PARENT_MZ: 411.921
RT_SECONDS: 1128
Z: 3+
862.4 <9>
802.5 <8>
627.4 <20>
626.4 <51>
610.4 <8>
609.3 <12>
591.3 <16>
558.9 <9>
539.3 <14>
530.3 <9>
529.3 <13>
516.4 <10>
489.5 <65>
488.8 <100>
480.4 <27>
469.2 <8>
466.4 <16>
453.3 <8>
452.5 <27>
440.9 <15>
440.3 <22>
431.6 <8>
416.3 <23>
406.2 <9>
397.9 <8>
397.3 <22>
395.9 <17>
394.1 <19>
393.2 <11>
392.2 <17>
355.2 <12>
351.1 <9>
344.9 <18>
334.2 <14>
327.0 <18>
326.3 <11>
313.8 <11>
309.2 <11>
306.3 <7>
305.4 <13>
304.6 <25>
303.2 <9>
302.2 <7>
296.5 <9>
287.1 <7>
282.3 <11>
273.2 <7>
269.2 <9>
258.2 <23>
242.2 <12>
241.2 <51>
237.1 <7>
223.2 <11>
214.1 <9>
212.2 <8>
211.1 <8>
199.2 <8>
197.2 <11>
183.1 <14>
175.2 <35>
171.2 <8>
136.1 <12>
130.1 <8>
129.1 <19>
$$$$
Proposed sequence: TRPPRPILQR
Probability correct: 99%
Explained intensity: 38%; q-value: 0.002
Interpreted peaks: y1 = 175.2, y2 = 303.2, y3 = 416.3, y4 = 529.3, y5 = 626.4, y5++ = 313.8, y7++ = 440.3, y8++ = 488.8, b2 = 258.2, b3 = 355.2, b8++ = 466.4, b2-NH3 = 241.2, precursor-H2O+++ = 406.2, y5 M+1 = 627.4

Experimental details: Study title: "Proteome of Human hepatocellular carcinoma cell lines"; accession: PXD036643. The biological material was derived from Homo sapiens. Recorded for this sample: run type: fraction series; strain: HCCLM3; material: cultured cells; health: hepatocellular carcinoma; medium: DMEM with 10% fetal bovine serum; extract: whole-cell lysate tryptic peptides, high-pH reversed-phase fractionated; fraction: 6. enzyme=trypsin. Which instrument and fragmentation? Q Exactive HF and HCD. Expect fragment mass errors of up to 0.5 m/z.